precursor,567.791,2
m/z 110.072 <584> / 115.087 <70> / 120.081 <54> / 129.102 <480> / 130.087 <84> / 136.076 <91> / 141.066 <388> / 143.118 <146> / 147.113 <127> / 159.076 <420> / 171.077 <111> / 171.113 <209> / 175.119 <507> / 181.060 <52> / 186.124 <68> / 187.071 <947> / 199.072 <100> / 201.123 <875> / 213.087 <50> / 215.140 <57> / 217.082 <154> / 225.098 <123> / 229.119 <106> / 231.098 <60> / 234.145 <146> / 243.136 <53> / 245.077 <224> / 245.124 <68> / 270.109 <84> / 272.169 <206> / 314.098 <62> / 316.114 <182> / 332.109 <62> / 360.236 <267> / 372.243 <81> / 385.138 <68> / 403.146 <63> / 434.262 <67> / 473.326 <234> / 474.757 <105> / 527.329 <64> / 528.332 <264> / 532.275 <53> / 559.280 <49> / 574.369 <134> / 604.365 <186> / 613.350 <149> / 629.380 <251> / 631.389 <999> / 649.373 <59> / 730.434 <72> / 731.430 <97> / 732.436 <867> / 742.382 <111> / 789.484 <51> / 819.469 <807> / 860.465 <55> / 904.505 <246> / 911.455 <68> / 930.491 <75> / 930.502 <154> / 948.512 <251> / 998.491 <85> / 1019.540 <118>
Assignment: ADESTGTIGKR (0.99)
Modifications: none
Theoretical neutral mass: 1133.5677 Da
Explained intensity: 53%
Precursor neutral mass: 1133.567 Da
Matched peaks:
- int. IG-CO, 143.118
- a2, 159.076
- int. IG, 171.113
- y1, 175.119
- int. GK, 186.124
- b2, 187.071
- int. ES-H2O, 199.072
- int. TI, 215.140
- int. ES, 217.082
- int. DE, 245.077
- int. DES-H2O, 314.098
- b3, 316.114
- int. DES, 332.109
- y3, 360.236
- b4-H2O, 385.138
- b4, 403.146
- y9++, 474.757
- y10++, 532.275
- prec-NH3++, 559.280
- y5, 574.369
- y6, 631.389
- y7, 732.436
- y8, 819.469
- y9-H2O, 930.502
- y9, 948.512

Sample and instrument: The sample was obtained from Brachypodium distachyon. Experimental condition: material: leaf; health: healthy; extract: co-immunoprecipitation eluate, in-gel trypsin digest. Protease for the digest: trypsin. Tandem mass spectra were obtained on Q Exactive HF. These are deconvoluted peaks, so an ion of higher charge, the precursor included, can appear at its 1+ m/z.